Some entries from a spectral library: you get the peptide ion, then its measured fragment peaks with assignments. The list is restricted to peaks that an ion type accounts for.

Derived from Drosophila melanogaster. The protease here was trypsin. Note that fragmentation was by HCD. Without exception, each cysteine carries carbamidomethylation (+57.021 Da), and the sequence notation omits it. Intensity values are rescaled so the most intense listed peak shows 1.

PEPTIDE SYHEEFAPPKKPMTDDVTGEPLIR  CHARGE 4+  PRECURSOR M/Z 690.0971
102.056 0.08 "Imm-E"
110.072 0.17 "Imm-H"
120.081 0.11 "Imm-F"
131.082 0.08 "TG-CO internal"
141.067 0.07 "TG-H2O internal"
159.077 0.13 "TG internal"
175.120 0.16 "y1"
187.072 0.05 "GE internal"
201.124 0.09 "VT internal"
223.109 0.16 "a2"
226.156 0.06 "PK internal"
249.675 0.14 "y4^2+"
267.110 0.08 "HE internal"
288.121 0.05 "TGE internal"
288.204 0.05 "y2"
323.209 0.06 "PPK internal"
370.153 0.05 "b3-H2O"
388.164 0.13 "b3"
401.289 0.05 "y3"
451.304 0.06 "PPKK internal"
498.342 1.00 "y4"
517.206 0.11 "b4"
560.206 0.05 "PMTDD internal"
627.385 0.13 "y5"
646.250 0.17 "b5"
684.407 0.74 "y6"
785.455 0.91 "y7"
793.319 0.22 "b6"
836.362 0.04 "a7"
846.346 0.06 "b7-H2O"
864.356 0.46 "b7"
884.529 0.07 "y8"
898.982 0.05 "y16^2+"
999.551 0.05 "y9"
1443.719 0.04 "y13"
Confidence in the match: firm, 99%

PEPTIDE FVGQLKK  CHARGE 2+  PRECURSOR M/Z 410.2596
120.082 1.00 "Imm-F"
129.103 0.44 "y1-H2O"
130.087 0.12 "y1-NH3"
147.113 0.16 "y1"
158.093 0.02 "GQ-CO internal"
186.088 0.16 "GQ internal"
219.150 0.72 "a2"
242.188 0.10 "LK internal"
247.145 0.13 "b2"
257.198 0.02 "y2-H2O"
275.209 0.12 "y2"
285.156 0.04 "VGQ internal"
299.172 0.07 "GQL internal"
388.293 0.07 "y3"
573.375 0.72 "y5"
672.444 0.19 "y6"
Confidence in the match: good, 95%

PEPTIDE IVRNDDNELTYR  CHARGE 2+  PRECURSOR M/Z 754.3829
136.076 0.33 "Imm-Y"
175.120 0.64 "y1"
185.166 0.43 "a2"
369.264 0.20 "b3"
552.316 0.36 "y4"
598.333 0.32 "b5"
713.360 1.00 "b6"
745.870 0.35 "parent-NH3^2+"
795.403 0.94 "y6"
910.430 0.34 "y7"
956.448 0.29 "b8"
1069.536 0.26 "b9"
1139.500 0.47 "y9"
Confidence in the match: firm, 99%

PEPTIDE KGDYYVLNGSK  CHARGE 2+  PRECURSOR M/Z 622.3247
101.108 0.05 "a1"
129.103 1.00 "y1-H2O"
130.087 0.31 "y1-NH3"
136.076 0.22 "Imm-Y"
147.114 0.42 "y1"
186.124 0.09 "b2"
234.146 0.12 "y2"
284.125 0.09 "b3-NH3"
291.167 0.17 "y3"
301.152 0.14 "b3"
405.212 0.23 "y4"
499.184 0.05 "GDYY internal"
501.266 0.08 "y5-NH3"
518.295 0.15 "y5"
613.810 0.09 "parent-NH3^2+"
614.309 0.11 "parent-NH3^2+ 13C"
617.365 0.16 "y6"
726.346 0.12 "b6"
780.428 0.24 "y7"
839.432 0.07 "b7"
943.492 0.17 "y8"
1058.521 0.09 "y9"
1098.514 0.12 "y10-NH3"
1115.538 0.37 "y10"
Confidence in the match: firm, 99%

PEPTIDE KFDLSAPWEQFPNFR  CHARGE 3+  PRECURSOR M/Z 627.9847
101.072 0.06 "Imm-Q"
102.056 0.10 "Imm-E"
120.082 0.34 "Imm-F"
159.092 0.23 "Imm-W"
175.120 0.10 "y1"
212.104 0.05 "PN internal"
240.099 0.07 "EQ-H2O internal"
256.146 0.10 "PW-CO internal"
258.110 0.04 "EQ internal"
267.146 0.07 "y4^2+"
284.141 0.20 "PW internal"
305.161 0.02 "y2-NH3"
316.131 0.03 "WE internal"
322.189 0.06 "y2"
355.179 0.02 "APW internal"
359.173 0.04 "FPN internal"
373.188 0.02 "b3-H2O"
387.189 0.02 "DLSA internal"
391.199 0.03 "b3"
413.184 0.13 "PWE internal"
419.205 0.04 "y3-NH3"
436.233 0.08 "y3"
504.285 0.03 "b4"
516.259 0.08 "y4-NH3"
533.286 1.00 "y4"
541.243 0.07 "PWEQ internal"
573.305 0.04 "b5-H2O"
591.317 0.03 "b5"
634.359 0.07 "a6"
644.343 0.09 "b6-H2O"
662.354 0.42 "b6"
680.355 0.44 "y5"
731.417 0.02 "a7"
759.408 0.10 "b7"
791.388 0.11 "y6-NH3"
808.414 0.43 "y6"
917.491 0.03 "a8"
919.446 0.07 "y7-H2O"
927.473 0.03 "b8-H2O"
937.457 0.22 "y7"
945.484 0.19 "b8"
1074.529 0.08 "b9"
1106.502 0.02 "y8-NH3"
1123.542 0.06 "y8"
1202.590 0.06 "b10"
Confidence in the match: firm, 99%